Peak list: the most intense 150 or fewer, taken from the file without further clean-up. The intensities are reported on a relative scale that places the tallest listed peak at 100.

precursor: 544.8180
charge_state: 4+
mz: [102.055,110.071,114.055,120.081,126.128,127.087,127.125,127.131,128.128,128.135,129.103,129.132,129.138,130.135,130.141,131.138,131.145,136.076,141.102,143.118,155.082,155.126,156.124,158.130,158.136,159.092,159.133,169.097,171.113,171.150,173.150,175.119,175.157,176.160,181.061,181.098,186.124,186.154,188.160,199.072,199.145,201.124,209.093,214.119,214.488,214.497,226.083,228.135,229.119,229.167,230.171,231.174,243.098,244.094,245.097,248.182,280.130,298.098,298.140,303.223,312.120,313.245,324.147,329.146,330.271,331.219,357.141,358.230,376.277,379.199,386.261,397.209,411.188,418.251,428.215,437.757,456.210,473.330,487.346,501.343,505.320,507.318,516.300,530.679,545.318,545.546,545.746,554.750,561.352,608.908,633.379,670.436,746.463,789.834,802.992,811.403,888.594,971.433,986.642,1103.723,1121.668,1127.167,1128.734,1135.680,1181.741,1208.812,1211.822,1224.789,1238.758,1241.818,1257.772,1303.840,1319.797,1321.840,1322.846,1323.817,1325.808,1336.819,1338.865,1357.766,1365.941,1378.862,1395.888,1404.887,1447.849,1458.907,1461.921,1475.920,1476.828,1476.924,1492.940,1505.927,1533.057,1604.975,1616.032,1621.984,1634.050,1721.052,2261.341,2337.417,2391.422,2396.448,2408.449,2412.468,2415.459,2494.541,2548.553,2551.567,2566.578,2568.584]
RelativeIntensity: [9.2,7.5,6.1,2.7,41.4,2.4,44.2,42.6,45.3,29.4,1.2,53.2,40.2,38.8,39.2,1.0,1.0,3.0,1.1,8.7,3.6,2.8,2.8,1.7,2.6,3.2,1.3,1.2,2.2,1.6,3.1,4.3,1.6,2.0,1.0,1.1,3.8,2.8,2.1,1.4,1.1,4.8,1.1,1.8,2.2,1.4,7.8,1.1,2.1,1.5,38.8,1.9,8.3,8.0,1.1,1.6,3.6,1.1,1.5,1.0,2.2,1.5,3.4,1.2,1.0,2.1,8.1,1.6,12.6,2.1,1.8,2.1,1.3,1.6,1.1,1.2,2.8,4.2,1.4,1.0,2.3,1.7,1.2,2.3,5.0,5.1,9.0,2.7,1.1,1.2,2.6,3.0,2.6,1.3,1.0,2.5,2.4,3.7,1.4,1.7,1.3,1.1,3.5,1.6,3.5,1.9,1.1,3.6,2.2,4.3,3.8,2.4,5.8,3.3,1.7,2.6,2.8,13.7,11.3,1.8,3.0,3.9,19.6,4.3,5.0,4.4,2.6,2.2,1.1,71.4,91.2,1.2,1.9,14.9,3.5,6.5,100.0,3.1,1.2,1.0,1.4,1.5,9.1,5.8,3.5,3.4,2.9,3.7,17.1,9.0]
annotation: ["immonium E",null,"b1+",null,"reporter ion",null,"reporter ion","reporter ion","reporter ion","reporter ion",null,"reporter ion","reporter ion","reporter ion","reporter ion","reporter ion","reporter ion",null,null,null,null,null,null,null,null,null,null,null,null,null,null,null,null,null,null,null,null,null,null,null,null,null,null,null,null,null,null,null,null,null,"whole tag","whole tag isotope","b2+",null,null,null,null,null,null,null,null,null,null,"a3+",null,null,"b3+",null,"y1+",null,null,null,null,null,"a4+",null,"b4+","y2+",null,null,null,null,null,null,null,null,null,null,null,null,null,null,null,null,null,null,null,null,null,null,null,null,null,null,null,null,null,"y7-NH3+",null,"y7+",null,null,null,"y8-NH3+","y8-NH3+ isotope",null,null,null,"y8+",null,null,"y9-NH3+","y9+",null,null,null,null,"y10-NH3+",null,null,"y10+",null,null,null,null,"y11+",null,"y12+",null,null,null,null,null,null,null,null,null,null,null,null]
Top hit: [Acetyl]-AENVVEPGPPSAK[TMT6plex]RPK[TMT6plex], very high
Calculated mass: 2175.2417 Da | Precursor error: +0.5 ppm | Matched intensity: 55% | Backbone bonds with an ion: 11 of 15 | Neutral mass: 2175.243 Da | Order not fixed by the main ion series: P10-R14

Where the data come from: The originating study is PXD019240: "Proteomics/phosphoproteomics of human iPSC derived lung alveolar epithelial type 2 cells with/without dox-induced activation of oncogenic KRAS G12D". The sample originates from Homo sapiens. Sample conditions: strain: iPSC line with NKX2-1 GFP and SFTPC tdTomato reporters; material: iPSC-derived alveolar epithelial type 2 cells; genotype: doxycycline-inducible KRAS G12D in AAVS1; extract: whole proteome; tmt mix: doxycycline vs vehicle. The proteins were cleaved with trypsin. Analysis was carried out on Q Exactive HF-X. Processing: isotope clusters collapsed and converted to charge 1; other peaks left as measured.